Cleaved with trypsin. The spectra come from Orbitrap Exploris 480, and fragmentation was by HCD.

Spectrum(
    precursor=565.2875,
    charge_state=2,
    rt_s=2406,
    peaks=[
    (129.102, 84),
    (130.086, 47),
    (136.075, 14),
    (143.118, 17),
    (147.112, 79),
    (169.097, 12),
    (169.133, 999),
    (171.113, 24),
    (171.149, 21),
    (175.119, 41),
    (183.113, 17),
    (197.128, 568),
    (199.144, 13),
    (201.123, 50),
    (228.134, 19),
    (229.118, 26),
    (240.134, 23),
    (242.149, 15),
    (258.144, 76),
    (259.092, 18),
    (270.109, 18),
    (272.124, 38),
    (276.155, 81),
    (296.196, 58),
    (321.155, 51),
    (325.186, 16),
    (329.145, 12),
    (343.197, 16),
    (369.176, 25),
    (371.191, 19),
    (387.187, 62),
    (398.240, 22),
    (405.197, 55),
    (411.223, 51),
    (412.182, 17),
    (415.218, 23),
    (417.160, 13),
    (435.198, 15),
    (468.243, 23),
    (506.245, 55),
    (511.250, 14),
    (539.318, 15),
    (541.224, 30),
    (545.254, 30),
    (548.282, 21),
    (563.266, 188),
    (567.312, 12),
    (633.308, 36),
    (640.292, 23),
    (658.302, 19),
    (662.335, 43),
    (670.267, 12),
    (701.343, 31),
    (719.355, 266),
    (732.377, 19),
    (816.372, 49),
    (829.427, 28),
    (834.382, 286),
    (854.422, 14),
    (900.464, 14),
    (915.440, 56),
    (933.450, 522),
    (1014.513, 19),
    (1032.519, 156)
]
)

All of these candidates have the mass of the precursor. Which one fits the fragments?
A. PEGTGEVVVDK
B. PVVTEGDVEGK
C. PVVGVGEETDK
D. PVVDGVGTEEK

D fits best.

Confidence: secure
Fragment matches: 147.112 y1+ | 276.155 y2+ | 405.197 y3+ | 506.245 y4+ | 563.266 y5+ | 662.335 y6+ | 719.355 y7+ | 834.382 y8+ | 933.450 y9+ | 1032.519 y10+ | 197.128 b2+ | 296.196 b3+ | 411.223 b4+ | 468.243 b5+ | 567.312 b6+ | 854.422 b9+ | 129.102 y1-H2O+ | 130.086 y1-NH3+ | 258.144 y2-H2O+ | 387.187 y3-H2O+ | 545.254 y5-H2O+ | 701.343 y7-H2O+ | 816.372 y8-H2O+ | 915.440 y9-H2O+ | 1014.513 y10-H2O+ | 169.133 a2+ | 539.318 a6+ | 171.149 internal-VV-CO | 199.144 internal-VV | 259.092 internal-EE | 272.124 internal-VDG | 329.145 internal-DGVG | 371.191 internal-VVDG | 417.160 internal-GTEE